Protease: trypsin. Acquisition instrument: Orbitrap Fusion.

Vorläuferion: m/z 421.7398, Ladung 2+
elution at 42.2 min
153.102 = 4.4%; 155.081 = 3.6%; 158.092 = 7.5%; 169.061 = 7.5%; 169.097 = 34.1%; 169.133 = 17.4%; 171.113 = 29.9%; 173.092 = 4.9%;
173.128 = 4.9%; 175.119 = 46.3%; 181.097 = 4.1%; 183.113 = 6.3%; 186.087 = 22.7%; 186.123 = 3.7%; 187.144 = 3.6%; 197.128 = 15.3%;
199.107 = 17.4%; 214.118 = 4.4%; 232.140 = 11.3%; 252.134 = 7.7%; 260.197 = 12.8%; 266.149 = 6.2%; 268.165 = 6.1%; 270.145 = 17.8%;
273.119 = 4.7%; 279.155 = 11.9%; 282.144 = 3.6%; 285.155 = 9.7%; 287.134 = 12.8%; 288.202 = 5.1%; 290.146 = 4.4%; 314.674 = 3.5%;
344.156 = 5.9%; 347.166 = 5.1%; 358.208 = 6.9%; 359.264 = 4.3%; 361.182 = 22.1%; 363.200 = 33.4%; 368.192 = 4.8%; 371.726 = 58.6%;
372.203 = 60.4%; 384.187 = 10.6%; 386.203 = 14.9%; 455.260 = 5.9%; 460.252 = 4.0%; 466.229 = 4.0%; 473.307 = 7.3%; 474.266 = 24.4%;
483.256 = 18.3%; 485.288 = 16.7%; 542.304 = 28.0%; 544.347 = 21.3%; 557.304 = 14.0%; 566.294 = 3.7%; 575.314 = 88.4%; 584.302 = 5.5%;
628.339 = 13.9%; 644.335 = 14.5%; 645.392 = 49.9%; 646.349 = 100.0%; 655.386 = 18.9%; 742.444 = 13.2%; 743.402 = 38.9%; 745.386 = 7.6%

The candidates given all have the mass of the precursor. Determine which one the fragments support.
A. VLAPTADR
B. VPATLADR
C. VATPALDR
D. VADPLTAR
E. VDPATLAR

B (VPATLADR).

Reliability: 99%
Marked peaks:
mz,ion
155.081,AT-H2O internal
158.092,y1-NH3
169.097,PA internal
169.133,a2
173.092,AT internal
175.119,y1
197.128,b2
252.134,PAT-H2O internal
268.165,b3
270.145,PAT internal
273.119,y2-NH3
279.155,y5-H2O^2
290.146,y2
314.674,y6-H2O^2
344.156,y3-NH3
361.182,y3
363.200,y7-H2O^2
372.203,y7^2
474.266,y4
557.304,y5-H2O
575.314,y5
628.339,y6-H2O
646.349,y6
743.402,y7
Probable second peptide in the scan: TPTANVIK/2 at m/z 422.25, with b2 199.107, y2 260.197, y3 359.264, y4 473.307, y5 544.347, b6 584.302, y6 645.392, y7 742.444